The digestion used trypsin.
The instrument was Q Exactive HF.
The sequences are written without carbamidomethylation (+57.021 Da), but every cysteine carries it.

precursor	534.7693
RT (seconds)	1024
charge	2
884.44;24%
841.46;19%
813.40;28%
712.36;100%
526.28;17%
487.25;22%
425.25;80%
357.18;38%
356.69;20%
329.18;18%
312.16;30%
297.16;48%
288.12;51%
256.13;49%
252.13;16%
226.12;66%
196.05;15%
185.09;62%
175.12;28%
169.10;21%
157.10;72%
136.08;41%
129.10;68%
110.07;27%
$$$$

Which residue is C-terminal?
Glycine, written G.

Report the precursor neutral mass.
1067.524 Da, where the mass equals 2 times (m/z − 1.00728).

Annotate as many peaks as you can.
288.12 y3, 487.25 y5, 712.36 y7, 356.69 y7 2+, 813.40 y8, 884.44 y9, 185.09 b2, 256.13 b3, 357.18 b4, 157.10 a2, 329.18 a4, 169.10 int. PA, 226.12 int. PQ, 297.16 int. PQA, 425.25 int. PQAK

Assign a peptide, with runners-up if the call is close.
SPATPQAKPDG (very strong)

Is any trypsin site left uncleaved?
No site was missed.

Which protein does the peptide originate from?
Gamma-soluble NSF attachment protein (NAPG, Q99747), residues 284 to 294.

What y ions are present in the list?
y3, y5, y7, y8 and y9.

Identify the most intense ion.
At m/z 712.36: y7, corresponding to the last 7 residues (PQAKPDG), charge 1+.